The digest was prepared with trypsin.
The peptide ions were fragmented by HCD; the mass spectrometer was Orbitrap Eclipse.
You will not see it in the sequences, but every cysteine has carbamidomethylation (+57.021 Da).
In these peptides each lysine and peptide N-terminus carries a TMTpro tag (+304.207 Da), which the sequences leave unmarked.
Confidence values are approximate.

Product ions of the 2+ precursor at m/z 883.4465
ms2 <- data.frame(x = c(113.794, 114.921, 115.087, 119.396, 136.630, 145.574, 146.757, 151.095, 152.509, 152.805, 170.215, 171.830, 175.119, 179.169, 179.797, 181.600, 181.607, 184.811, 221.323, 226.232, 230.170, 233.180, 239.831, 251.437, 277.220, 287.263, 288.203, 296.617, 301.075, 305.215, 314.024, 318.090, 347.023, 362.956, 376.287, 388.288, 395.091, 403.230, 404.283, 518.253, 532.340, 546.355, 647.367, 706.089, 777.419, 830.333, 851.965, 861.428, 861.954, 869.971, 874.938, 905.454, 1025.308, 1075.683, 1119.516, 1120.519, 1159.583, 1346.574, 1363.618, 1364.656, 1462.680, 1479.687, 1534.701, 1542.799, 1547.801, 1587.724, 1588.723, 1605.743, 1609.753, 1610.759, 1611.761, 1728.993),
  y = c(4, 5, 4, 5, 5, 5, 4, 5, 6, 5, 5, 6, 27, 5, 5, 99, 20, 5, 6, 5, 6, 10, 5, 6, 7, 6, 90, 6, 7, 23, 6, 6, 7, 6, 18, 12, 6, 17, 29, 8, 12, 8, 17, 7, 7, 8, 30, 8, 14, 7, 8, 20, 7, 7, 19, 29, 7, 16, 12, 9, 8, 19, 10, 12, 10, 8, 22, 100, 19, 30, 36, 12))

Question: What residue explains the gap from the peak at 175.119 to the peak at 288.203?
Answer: With a residue mass of 113.084, leucine or isoleucine (L/I) matches the gap of 113.084.

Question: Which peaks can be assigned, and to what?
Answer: 175.119 (y1+) | 288.203 (y2+) | 305.215 (tag ion) | 376.287 (a1+) | 403.230 (y3+) | 404.283 (b1+) | 518.253 (y4+) | 532.340 (b2+) | 647.367 (b3+) | 861.428 (y7+) | 905.454 (b5+) | 1119.516 (y9+)

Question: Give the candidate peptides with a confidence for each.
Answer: VQDEEITEDDLR [very strong]

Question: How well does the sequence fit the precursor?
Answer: The calculated m/z is 883.4424, so the error is +4.7 ppm.